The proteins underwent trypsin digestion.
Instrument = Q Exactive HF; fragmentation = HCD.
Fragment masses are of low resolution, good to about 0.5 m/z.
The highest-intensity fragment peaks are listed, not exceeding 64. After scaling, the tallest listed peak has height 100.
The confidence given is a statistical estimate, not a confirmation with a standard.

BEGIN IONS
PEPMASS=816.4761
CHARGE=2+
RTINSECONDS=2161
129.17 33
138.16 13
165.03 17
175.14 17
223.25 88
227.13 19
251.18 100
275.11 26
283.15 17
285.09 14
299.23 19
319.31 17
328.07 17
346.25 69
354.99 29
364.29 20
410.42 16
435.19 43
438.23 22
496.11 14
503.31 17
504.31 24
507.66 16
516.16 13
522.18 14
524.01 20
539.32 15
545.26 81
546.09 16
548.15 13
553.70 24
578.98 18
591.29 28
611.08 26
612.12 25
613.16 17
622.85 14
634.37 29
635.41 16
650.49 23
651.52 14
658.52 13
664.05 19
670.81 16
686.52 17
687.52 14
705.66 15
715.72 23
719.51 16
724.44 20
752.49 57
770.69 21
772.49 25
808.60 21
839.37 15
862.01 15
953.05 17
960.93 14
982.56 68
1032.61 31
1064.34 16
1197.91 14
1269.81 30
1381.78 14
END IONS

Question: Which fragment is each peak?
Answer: 319.31 y3, 545.26 y5, 658.52 y6, 772.49 y8, 982.56 y10, 1381.78 y14, 251.18 b2, 364.29 b3, 435.19 b4, 650.49 b6, 129.17 y1-18, 346.25 b3-18, 504.31 b5-18, 223.25 a2, 719.51 a7, 546.09 y5 M+1

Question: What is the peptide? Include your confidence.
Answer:
1) HLLASKPLGGLPETAK [secure]

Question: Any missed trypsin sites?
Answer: No site was missed.

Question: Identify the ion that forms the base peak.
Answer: At m/z 251.18 the ion is b2, which denotes the first 2 residues (HL), charge 1+.

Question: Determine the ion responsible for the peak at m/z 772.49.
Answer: The signal at m/z 772.49 corresponds to y8, namely the last 8 residues (GGLPETAK), charge 1+.